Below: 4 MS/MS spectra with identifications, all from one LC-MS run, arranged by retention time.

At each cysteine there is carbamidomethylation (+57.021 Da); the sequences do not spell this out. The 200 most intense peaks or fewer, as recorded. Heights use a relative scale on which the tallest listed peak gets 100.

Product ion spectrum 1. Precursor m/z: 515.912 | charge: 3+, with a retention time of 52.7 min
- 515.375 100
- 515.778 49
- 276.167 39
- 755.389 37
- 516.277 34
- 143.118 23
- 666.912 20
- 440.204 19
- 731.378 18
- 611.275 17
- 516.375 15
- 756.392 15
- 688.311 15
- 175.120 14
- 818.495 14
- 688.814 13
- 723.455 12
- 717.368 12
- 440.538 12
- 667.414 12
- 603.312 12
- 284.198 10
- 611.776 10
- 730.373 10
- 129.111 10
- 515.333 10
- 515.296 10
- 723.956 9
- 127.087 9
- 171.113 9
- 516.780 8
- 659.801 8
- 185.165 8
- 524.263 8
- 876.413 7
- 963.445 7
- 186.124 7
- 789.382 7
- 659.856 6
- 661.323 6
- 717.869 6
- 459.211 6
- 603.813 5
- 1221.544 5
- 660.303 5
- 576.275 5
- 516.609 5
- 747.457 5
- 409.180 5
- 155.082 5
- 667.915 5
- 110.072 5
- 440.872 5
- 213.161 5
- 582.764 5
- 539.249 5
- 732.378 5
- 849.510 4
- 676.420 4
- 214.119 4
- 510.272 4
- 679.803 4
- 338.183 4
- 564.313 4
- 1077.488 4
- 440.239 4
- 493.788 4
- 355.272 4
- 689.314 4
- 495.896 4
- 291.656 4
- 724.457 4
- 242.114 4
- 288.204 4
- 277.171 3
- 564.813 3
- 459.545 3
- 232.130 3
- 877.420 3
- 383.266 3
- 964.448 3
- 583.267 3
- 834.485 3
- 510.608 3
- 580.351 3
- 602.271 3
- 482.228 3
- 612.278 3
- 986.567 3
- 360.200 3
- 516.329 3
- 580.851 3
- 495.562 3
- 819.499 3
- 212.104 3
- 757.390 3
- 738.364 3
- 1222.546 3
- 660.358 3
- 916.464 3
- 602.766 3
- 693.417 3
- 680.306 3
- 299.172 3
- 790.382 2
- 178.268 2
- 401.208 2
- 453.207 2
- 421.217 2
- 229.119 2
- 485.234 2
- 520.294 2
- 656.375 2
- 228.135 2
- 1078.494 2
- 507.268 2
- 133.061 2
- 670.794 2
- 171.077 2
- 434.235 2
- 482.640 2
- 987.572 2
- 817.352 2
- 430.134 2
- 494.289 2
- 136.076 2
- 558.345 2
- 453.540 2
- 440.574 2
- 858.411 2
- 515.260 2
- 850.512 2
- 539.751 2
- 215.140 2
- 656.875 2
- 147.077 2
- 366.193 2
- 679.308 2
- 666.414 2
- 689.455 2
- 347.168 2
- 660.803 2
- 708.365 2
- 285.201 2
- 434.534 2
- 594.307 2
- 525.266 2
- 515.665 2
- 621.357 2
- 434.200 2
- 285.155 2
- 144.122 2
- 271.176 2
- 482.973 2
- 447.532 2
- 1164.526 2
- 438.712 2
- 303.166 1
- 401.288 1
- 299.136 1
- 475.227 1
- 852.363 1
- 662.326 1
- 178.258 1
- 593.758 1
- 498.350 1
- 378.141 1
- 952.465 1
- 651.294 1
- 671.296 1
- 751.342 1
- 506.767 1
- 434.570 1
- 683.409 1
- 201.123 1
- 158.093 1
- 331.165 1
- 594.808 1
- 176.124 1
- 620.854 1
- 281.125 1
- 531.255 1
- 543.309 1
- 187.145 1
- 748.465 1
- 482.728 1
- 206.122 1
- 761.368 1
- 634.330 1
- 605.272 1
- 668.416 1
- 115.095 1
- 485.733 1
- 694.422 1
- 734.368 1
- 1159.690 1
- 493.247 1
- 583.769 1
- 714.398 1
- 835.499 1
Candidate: AVGPGSNSSGAHWYR (99%)
What each peak is: 110.072 imm(H) | 136.076 imm(Y) | 143.118 a2 | 144.122 a2 isotope | 158.093 y1-NH3 | 171.113 b2 | 175.120 y1 | 176.124 y1 isotope | 212.104 int GPG | 228.135 b3 | 242.114 int PGS | 299.136 int GPGS | 331.165 y4++ | 338.183 y2 | 438.712 y7++ | 440.204 y12+++ | 440.538 y12+++ isotope | 440.872 y12+++ 2nd isotope | 459.211 y13+++ | 459.545 y13+++ isotope | 482.228 y8++ | 482.728 y8++ isotope | 524.263 y3 | 525.266 y3 isotope | 539.249 y9++ | 539.751 y9++ isotope | 582.764 y10++ | 583.267 y10++ isotope | 583.769 y10++ 2nd isotope | 602.271 y11-H2O++ | 611.275 y11++ | 611.776 y11++ isotope | 612.278 y11++ 2nd isotope | 651.294 y12-NH3++ | 659.801 y12++ | 660.303 y12++ isotope | 660.803 y12++ 2nd isotope | 661.323 y4 | 662.326 y4 isotope | 679.308 y13-H2O++ | 679.803 y13-NH3++ | 680.306 y13-NH3++ isotope | 688.311 y13++ | 688.814 y13++ isotope | 689.314 y13++ 2nd isotope | 789.382 y6 | 790.382 y6 isotope | 858.411 y7-H2O | 876.413 y7 | 877.420 y7 isotope | 963.445 y8 | 964.448 y8 isotope | 1077.488 y9 | 1078.494 y9 isotope | 1164.526 y10 | 1221.544 y11 | 1222.546 y11 isotope

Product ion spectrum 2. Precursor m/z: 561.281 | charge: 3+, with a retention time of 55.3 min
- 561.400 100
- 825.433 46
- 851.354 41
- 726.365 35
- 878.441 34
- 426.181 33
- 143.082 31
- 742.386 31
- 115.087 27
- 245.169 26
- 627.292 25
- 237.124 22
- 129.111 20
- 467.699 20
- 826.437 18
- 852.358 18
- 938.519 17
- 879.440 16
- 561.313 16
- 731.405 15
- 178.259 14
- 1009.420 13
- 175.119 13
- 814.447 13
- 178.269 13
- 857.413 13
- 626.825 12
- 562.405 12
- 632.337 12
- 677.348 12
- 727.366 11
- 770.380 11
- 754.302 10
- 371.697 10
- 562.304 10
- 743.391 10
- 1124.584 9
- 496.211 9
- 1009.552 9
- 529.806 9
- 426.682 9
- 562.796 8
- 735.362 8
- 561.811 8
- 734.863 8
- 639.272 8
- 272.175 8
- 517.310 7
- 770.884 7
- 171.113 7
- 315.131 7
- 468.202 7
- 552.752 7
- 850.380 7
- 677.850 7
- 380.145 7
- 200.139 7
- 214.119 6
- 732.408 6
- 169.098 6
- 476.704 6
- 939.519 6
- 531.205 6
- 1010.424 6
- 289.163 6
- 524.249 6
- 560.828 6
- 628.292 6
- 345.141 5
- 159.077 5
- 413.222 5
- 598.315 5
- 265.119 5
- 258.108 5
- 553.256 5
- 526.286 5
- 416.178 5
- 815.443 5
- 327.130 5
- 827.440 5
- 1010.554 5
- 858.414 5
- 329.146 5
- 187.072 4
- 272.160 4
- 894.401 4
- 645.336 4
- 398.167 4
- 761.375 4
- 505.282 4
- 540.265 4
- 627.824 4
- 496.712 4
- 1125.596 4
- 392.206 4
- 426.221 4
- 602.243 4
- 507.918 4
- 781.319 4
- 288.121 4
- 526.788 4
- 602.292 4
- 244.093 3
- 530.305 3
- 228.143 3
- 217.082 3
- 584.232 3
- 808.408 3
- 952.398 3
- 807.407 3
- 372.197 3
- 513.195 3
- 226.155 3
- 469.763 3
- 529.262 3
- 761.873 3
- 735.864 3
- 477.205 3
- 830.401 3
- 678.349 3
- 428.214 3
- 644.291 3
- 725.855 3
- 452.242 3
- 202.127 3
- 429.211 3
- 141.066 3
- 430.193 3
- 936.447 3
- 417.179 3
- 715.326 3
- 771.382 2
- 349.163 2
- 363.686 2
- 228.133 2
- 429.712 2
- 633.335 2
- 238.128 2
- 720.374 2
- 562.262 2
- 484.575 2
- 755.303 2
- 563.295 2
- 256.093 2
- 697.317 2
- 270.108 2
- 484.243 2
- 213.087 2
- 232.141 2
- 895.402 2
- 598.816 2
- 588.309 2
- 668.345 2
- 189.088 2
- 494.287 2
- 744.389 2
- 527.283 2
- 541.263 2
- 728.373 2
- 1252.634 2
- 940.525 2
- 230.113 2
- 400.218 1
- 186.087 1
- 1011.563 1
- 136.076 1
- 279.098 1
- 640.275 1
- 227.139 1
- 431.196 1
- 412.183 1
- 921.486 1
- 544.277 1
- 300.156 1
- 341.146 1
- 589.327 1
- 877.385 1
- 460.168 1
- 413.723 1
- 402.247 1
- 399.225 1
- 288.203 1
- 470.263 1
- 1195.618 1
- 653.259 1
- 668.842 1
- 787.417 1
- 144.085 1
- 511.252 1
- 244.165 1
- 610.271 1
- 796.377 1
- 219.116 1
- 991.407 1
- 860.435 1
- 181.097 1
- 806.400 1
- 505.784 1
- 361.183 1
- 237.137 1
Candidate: AAADTGADAIVVSNHGGR (99%)
What each peak is: 115.087 a2 | 143.082 b2 | 144.085 b2 isotope | 175.119 y1 | 214.119 b3 | 230.113 int TGA | 232.141 y2 | 244.093 int GAD | 258.108 int AAD | 270.108 int ADT-H2O | 288.121 int ADT | 289.163 y3 | 300.156 int DAI | 315.131 int GADA | 329.146 b4 | 345.141 int ADTG | 363.686 y7++ | 399.225 int DAIV | 400.218 int VVSN | 412.183 b5-H2O | 413.222 y8++ | 413.723 y8++ isotope | 426.221 y4 | 430.193 b5 | 431.196 b5 isotope | 469.763 y9++ | 470.263 y9++ isotope | 505.282 y10++ | 505.784 y10++ isotope | 540.265 y5 | 541.263 y5 isotope | 598.315 y12++ | 598.816 y12++ isotope | 610.271 y6-NH3 | 626.825 y13++ | 627.292 y6 | 628.292 y6 isotope | 668.345 y14-H2O++ | 668.842 y14-H2O++ isotope | 677.348 y14++ | 677.850 y14++ isotope | 678.349 y14++ 2nd isotope | 725.855 b16++ | 726.365 y7 | 727.366 y7 isotope | 728.373 y7 2nd isotope | 734.863 y15++ | 735.362 y15++ isotope | 735.864 y15++ 2nd isotope | 761.375 y16-H2O++ | 761.873 y16-H2O++ isotope | 770.380 y16++ | 770.884 y16++ isotope | 771.382 y16++ 2nd isotope | 808.408 y8-NH3 | 825.433 y8 | 826.437 y8 isotope | 827.440 y8 2nd isotope | 921.486 y9-NH3 | 938.519 y9 | 939.519 y9 isotope | 940.525 y9 2nd isotope | 1009.552 y10 | 1010.554 y10 isotope | 1011.563 y10 2nd isotope | 1124.584 y11 | 1125.596 y11 isotope | 1195.618 y12 | 1252.634 y13
Likely co-fragmented peptide: IGTPDDYADR [z=2] - 171.113 b2 | 272.160 b3 | 361.183 y3 | 484.243 b5 | 524.249 y4 | 639.272 y5 | 754.302 y6 | 851.354 y7 | 952.398 y8 | 1009.420 y9

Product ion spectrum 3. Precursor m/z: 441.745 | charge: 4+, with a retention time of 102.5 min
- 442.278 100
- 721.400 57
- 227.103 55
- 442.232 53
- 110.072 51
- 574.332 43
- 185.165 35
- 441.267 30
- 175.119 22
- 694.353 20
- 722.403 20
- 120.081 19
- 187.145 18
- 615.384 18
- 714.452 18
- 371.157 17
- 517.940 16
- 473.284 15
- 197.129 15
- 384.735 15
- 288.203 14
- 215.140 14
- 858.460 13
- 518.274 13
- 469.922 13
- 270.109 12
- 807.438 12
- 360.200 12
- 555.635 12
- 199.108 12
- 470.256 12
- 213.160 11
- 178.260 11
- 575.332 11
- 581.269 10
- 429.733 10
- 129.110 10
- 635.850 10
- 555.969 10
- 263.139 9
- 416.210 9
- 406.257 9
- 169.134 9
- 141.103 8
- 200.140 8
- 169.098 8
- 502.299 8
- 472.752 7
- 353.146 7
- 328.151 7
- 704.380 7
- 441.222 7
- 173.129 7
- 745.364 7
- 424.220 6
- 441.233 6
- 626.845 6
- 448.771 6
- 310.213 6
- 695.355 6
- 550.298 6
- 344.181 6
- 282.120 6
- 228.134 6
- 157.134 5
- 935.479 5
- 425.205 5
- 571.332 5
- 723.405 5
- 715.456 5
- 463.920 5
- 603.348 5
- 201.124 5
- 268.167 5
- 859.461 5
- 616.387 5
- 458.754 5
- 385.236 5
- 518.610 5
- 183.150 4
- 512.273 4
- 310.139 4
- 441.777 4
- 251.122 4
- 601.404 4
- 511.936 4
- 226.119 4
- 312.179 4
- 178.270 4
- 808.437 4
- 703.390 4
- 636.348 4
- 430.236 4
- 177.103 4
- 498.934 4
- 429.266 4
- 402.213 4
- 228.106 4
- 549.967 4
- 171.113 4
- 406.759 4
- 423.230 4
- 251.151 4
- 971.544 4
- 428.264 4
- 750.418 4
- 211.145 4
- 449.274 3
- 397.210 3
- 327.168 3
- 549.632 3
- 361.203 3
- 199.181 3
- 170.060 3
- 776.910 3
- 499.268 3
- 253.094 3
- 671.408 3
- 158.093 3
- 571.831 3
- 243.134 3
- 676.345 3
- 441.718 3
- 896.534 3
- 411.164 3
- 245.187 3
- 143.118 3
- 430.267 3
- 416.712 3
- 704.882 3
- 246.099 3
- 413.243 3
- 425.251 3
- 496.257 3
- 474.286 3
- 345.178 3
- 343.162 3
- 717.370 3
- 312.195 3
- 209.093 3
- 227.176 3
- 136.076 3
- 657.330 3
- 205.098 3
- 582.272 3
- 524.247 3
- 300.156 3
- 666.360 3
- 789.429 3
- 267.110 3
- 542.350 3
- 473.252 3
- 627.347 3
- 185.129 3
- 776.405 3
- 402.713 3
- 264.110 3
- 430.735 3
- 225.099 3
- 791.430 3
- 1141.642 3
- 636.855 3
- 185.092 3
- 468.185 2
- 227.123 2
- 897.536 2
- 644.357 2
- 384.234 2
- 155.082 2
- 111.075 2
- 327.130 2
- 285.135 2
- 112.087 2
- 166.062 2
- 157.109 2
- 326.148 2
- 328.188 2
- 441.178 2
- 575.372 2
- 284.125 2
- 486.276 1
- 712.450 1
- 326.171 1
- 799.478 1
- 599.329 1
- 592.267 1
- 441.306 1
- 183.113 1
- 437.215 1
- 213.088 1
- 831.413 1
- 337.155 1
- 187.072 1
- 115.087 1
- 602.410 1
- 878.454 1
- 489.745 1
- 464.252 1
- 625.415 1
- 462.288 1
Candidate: VLGSHEGILHFTIGQR (99%)
What each peak is: 110.072 imm(H) | 111.075 imm(H) isotope | 112.087 imm(R-NH3) | 120.081 imm(F) | 157.109 y1-H2O | 158.093 y1-NH3 | 175.119 y1 | 185.165 a2 | 213.160 b2 | 264.110 int GSH-H2O | 282.120 int GSH | 300.156 int EGI | 360.200 y3 | 361.203 y3 isotope | 397.210 b8++ | 411.164 int GSHE | 413.243 int EGIL | 429.733 y7++ | 430.236 y7++ isotope | 430.735 y7++ 2nd isotope | 437.215 int HEGI | 469.922 y12+++ | 470.256 y12+++ isotope | 473.284 y4 | 474.286 y4 isotope | 486.276 y8++ | 498.934 y13+++ | 499.268 int LHFT | 517.940 y14+++ | 518.274 y14+++ isotope | 518.610 y14+++ 2nd isotope | 555.635 y15+++ | 555.969 y15+++ isotope | 571.332 y10++ | 571.831 y10++ isotope | 574.332 y5 | 575.332 y5 isotope | 626.845 y11-H2O++ | 627.347 y11-H2O++ isotope | 635.850 y11++ | 636.348 y11++ isotope | 636.855 y11++ 2nd isotope | 703.390 y6-H2O | 704.380 y12++ | 704.882 y12++ isotope | 721.400 y6 | 722.403 y6 isotope | 723.405 y6 2nd isotope | 776.405 y14++ | 776.910 y14++ isotope | 858.460 y7 | 859.461 y7 isotope | 971.544 y8 | 1141.642 y10

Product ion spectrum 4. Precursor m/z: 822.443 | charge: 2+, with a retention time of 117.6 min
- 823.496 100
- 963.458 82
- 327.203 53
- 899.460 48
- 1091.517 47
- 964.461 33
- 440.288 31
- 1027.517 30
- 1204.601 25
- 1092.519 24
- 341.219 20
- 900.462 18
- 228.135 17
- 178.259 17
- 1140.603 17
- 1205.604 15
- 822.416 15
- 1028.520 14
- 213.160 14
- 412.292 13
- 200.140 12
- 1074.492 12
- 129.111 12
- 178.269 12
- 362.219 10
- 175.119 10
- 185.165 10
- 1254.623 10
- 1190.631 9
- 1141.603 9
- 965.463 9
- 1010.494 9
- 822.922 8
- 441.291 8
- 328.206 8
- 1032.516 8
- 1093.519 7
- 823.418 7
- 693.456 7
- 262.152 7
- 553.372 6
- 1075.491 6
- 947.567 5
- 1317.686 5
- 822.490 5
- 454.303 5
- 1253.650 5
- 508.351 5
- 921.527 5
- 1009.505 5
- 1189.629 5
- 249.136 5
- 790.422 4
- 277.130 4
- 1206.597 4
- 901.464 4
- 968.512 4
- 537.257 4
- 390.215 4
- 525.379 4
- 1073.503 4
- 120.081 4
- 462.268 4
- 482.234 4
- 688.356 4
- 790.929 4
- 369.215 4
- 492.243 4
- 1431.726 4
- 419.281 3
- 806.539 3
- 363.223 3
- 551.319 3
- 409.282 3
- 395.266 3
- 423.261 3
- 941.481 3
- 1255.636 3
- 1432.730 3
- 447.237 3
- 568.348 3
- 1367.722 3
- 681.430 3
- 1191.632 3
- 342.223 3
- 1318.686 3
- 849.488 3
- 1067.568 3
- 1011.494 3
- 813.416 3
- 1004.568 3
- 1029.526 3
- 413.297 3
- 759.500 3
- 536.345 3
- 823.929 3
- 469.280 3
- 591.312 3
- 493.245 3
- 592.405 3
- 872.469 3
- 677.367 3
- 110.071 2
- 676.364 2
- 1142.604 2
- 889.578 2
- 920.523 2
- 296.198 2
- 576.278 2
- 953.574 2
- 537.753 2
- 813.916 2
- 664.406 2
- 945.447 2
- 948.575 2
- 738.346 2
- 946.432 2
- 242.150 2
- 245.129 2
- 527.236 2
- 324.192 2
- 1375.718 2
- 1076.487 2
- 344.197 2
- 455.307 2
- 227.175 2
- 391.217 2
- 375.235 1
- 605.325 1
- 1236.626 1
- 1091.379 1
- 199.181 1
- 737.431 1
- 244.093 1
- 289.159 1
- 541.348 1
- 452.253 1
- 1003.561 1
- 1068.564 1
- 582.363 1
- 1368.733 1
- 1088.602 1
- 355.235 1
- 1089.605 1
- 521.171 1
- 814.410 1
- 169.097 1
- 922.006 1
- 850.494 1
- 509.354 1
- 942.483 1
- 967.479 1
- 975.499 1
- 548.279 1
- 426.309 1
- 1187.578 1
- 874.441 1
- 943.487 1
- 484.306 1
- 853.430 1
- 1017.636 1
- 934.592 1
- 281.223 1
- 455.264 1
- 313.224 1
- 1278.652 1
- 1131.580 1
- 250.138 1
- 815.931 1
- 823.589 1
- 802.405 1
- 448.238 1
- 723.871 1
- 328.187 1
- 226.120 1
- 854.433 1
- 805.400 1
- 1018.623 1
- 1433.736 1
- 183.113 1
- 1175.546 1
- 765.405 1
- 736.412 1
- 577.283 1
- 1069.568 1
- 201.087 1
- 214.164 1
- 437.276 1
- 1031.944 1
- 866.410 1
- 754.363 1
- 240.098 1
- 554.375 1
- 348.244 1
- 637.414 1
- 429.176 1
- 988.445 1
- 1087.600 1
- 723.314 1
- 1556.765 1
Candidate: VLNLIQPQM(ox)ESLSR (99%)
What each peak is: 175.119 y1 | 185.165 a2 | 199.181 int LI-CO | 200.140 int LN-CO | 213.160 b2 | 214.164 b2 isotope | 226.120 int QP | 227.175 int LI | 228.135 int LN | 242.150 int IQ | 262.152 y2 | 327.203 b3 | 328.206 b3 isotope | 341.219 int LNL | 342.223 int LNL isotope | 355.235 int LIQ | 375.235 y3 | 412.292 a4 | 413.297 a4 isotope | 423.261 b4-NH3 | 440.288 b4 | 441.291 b4 isotope | 454.303 int LNLI | 455.307 int LNLI isotope | 462.268 y4 | 469.280 int NLIQ | 482.234 y8++ | 525.379 a5 | 536.345 b5-NH3 | 537.257 y9-H2O++ | 553.372 b5 | 554.375 b5 isotope | 591.312 y5 | 664.406 b6-NH3 | 681.430 b6 | 738.346 y6 | 802.405 y7-CH4SO | 866.410 y7 | 899.460 y8-CH4SO | 900.462 y8-CH4SO isotope | 901.464 y8-CH4SO 2nd isotope | 945.447 y8-H2O | 946.432 y8-NH3 | 963.458 y8 | 964.461 y8 isotope | 965.463 y8 2nd isotope | 1027.517 y9-CH4SO | 1028.520 y9-CH4SO isotope | 1029.526 y9-CH4SO 2nd isotope | 1073.503 y9-H2O | 1074.492 y9-NH3 | 1075.491 y9-NH3 isotope | 1076.487 y9-NH3 2nd isotope | 1091.517 y9 | 1092.519 y9 isotope | 1093.519 y9 2nd isotope | 1140.603 y10-CH4SO | 1141.603 y10-CH4SO isotope | 1142.604 y10-CH4SO 2nd isotope | 1187.578 y10-NH3 | 1204.601 y10 | 1205.604 y10 isotope | 1206.597 y10 2nd isotope | 1317.686 y11 | 1318.686 y11 isotope | 1367.722 y12-CH4SO | 1368.733 y12-CH4SO isotope | 1431.726 y12 | 1432.730 y12 isotope | 1433.736 y12 2nd isotope

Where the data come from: This one is from Rhizobium etli CFN 42. Sample details: strain: CFN42; material: free-living cells; setting: free-living culture; time: 6 h growth; medium: minimal medium with ammonium chloride and succinate. Proteolytic enzyme: trypsin. The mass spectrometer used was LTQ, with HCD as the fragmentation method.